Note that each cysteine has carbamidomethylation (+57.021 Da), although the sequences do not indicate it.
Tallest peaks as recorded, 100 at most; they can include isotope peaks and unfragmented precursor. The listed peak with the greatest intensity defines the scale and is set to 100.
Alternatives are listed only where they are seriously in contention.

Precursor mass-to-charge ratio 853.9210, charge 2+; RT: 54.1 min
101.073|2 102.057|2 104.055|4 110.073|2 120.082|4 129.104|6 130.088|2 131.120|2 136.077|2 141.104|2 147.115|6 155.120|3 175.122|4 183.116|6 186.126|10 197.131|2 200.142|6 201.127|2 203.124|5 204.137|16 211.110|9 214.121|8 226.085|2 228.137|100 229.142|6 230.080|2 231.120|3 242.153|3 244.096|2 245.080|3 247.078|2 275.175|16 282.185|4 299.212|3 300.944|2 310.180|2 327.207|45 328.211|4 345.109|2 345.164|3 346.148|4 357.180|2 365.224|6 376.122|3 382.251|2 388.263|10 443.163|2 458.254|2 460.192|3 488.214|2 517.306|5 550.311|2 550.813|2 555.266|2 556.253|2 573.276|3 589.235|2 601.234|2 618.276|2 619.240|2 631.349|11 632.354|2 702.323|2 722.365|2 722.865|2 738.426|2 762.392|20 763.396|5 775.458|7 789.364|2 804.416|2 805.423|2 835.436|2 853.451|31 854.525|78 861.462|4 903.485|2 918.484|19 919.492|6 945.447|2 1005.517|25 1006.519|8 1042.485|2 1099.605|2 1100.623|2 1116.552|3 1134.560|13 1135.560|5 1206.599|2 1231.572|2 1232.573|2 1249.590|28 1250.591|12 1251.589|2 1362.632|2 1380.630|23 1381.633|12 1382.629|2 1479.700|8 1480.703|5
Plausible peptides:
- INVMDESGVMNELAGK, 99%
Modifications: none; Molecular formula: C70H119N19O26S2; Monoisotopic mass: 1705.8015 Da; Mass error: +15.2 ppm; Explained intensity: 72%; Bonds covered: 14 of 15; From protein: Valine--tRNA ligase (valS, A0AAW9KDL0); Residues: 297-312; Order taken from the database: I1-N2
Ion assignments: 102.057 -> immonium E; 104.055 -> immonium M; 129.104 -> y1-H2O; 130.088 -> y1-NH3; 147.115 -> y1; 186.126 -> y2-H2O; 200.142 -> a2; 203.124 -> int VM-CO; 204.137 -> y2; 211.110 -> b2-NH3; 214.121 -> int NV; 226.085 -> int NE-H2O; 228.137 -> b2; 229.142 -> b2 13C; 231.120 -> int VM; 242.153 -> int LAG; 244.096 -> int NE; 245.080 -> int DE; 247.078 -> int MD; 275.175 -> y3; 299.212 -> a3; 310.180 -> b3-NH3; 327.207 -> b3; 328.211 -> b3 13C; 345.164 -> int NVM; 346.148 -> int VMD; 357.180 -> int NEL; 376.122 -> int MDE; 388.263 -> y4; 458.254 -> b4; 460.192 -> int NVMD; 517.306 -> y5; 555.266 -> b5-H2O; 556.253 -> b5-NH3; 573.276 -> b5; 631.349 -> y6; 632.354 -> y6 13C; 702.323 -> b6; 762.392 -> y7; 763.396 -> y7 13C; 861.462 -> y8; 918.484 -> y9; 919.492 -> y9 13C; 945.447 -> b9; 1005.517 -> y10; 1006.519 -> y10 13C; 1116.552 -> y11-H2O; 1134.560 -> y11; 1135.560 -> y11 13C; 1231.572 -> y12-H2O; 1232.573 -> y12-H2O 13C; 1249.590 -> y12; 1250.591 -> y12 13C; 1251.589 -> y12 13C2; 1362.632 -> y13-H2O; 1380.630 -> y13; 1381.633 -> y13 13C; 1382.629 -> y13 13C2; 1479.700 -> y14; 1480.703 -> y14 13C

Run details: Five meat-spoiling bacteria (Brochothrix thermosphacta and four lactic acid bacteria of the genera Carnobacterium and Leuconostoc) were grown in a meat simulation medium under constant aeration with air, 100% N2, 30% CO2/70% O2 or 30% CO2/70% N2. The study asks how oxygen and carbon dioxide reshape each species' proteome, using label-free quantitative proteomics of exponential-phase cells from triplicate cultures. Sample conditions: material: bacterial cells; medium: meat simulation medium; time: exponential growth phase. Cleavage enzyme: trypsin. Acquisition: HCD on Q Exactive HF-X.